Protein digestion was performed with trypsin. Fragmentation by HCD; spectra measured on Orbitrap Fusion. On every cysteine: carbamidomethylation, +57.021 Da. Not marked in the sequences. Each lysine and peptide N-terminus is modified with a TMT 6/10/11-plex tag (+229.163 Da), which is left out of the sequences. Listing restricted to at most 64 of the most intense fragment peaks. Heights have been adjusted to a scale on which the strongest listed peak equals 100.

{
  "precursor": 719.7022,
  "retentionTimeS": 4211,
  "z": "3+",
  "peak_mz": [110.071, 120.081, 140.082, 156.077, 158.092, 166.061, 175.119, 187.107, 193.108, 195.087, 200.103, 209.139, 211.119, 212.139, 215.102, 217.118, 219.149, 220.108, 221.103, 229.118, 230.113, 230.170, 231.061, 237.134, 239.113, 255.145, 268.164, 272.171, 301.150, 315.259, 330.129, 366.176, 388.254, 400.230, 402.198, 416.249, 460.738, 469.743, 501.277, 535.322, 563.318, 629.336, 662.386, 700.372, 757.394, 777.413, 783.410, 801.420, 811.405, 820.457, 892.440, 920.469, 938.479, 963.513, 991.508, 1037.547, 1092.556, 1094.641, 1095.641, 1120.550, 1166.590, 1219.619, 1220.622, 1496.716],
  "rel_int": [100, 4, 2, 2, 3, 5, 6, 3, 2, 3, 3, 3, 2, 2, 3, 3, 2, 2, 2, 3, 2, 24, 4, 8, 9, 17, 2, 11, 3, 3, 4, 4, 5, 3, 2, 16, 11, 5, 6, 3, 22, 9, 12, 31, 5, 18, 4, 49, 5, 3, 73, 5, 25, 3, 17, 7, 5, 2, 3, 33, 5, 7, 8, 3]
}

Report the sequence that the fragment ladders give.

With m/z 719.7022 and charge 3+, the precursor has a neutral mass of 2156.085 Da.

For the y series, read from the C-terminus and start from water plus a proton (19.018):
y1 175.119: +156.101 = R
y2 272.171: +97.052 = P
y3 400.230: +128.059 = Q
y4 501.277: +101.047 = T
y5 629.336: +128.059 = Q
y6 700.372: +71.036 = A
y7 801.420: +101.048 = T
y8 938.479: +137.059 = H
y9 1037.547: +99.068 = V
y10 1166.590: +129.043 = E
From the last y ion to the whole peptide (MH+): 990.50 = a stretch that the mass alone does not identify

Beginning at a proton (1.007), read the b ions from the N-terminus:
b1 416.249: +415.242 = W with the terminal +229.16
b2 563.318: +147.069 = F
b3 662.386: +99.068 = V
b4 777.413: +115.027 = D
b5 892.440: +115.027 = D
b6 991.508: +99.068 = V
b7 1120.550: +129.042 = E
b8 1219.619: +99.069 = V

Matched to WFVDDVEVHTAQTQPR, 2156.085 Da calc.

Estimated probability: 99%
Fragment matches:
- immonium H, 110.07
- b5, 892.44
- y7, 801.42
- b7, 1120.55
- y6, 700.37
- y8, 938.48
- cleaved tag, 230.17
- b2, 563.32
- b4, 777.41
- y2-NH3, 255.15
- b6, 991.51
- b1, 416.25
- b3, 662.39
- y8-H2O++, 460.74
- y2, 272.17
- internal HT, 239.11
- y5, 629.34
- internal VH, 237.13
- b8 isotope, 1220.62
- b8, 1219.62
- y9, 1037.55
- y4, 501.28
- y1, 175.12
- a7, 1092.56
- a1, 388.25
- y8++, 469.74
- y8-H2O, 920.47
- y10, 1166.59
- y7-H2O, 783.41
- internal VDD, 330.13
- immonium F, 120.08
- internal DD, 231.06
- internal EVH, 366.18
- internal TAQ, 301.15
- internal AQ, 200.10
- a6, 963.51
- a2, 535.32
- internal VD, 215.10
- internal VE, 229.12
- y3, 400.23
- internal VH-CO, 209.14
- internal VD-CO, 187.11
- y1-NH3, 158.09
- internal TAQT, 402.20
- internal HT-CO, 211.12
- internal HT-H2O, 221.10
- internal QT, 230.11